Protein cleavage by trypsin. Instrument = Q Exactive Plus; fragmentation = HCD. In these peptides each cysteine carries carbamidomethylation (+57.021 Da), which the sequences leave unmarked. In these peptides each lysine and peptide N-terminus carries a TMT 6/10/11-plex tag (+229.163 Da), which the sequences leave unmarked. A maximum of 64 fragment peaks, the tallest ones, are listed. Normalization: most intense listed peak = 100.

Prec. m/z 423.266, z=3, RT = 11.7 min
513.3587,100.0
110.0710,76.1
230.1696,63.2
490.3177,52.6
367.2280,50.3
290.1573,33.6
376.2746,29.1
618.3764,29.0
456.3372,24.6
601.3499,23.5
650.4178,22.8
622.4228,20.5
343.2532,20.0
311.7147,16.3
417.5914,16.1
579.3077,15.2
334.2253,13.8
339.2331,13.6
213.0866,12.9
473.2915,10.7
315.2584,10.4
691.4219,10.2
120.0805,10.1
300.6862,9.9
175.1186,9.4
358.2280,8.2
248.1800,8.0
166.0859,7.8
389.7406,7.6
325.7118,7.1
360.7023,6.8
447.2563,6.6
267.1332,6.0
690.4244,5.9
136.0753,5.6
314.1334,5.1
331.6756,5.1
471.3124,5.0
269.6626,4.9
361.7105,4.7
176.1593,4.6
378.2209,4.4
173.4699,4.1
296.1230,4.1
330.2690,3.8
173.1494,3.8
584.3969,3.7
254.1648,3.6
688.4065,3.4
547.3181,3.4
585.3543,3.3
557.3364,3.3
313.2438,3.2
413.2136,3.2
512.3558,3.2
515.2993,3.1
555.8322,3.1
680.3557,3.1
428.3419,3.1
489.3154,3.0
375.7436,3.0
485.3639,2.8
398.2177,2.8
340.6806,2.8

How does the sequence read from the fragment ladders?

A precursor at m/z 423.266 with charge 3+ means a neutral mass of 1266.776 Da.

We read the y series from the C-terminus, starting from water plus a proton (19.018):
y1 376.2746: +357.2568 = K(+229.16)
y2 490.3177: +114.0431 = N
y3 618.3764: +128.0587 = Q
Mass difference, last y ion to MH+: 649.41 = residues not identified by this step

b ions read from the N-terminal end; the starting point is a proton (1.007):
b1 343.2532: +342.2459 = L/I with the terminal +229.16
b2 456.3372: +113.0840 = L/I
b3 513.3587: +57.0215 = G
b4 650.4178: +137.0591 = H
Between the last b ion and the whole peptide (MH+ - H2O): 599.36 = residues not identified by this step

The matched peptide is LLGHQNK, calculated mass 1266.781 Da. The ladders do not distinguish L from I.

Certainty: very strong, 99%
What each peak is: 110.0710 [immonium H], 230.1696 [whole tag], 315.2584 [a1], 325.7118 [b4++], 343.2532 [b1], 376.2746 [y1], 378.2209 [y4++], 389.7406 [b5++], 398.2177 [y5-NH3++], 417.5914 [prec-NH3+++], 428.3419 [a2], 456.3372 [b2], 473.2915 [y2-NH3], 485.3639 [a3], 490.3177 [y2], 513.3587 [b3], 601.3499 [y3-NH3], 618.3764 [y3], 622.4228 [a4], 650.4178 [b4]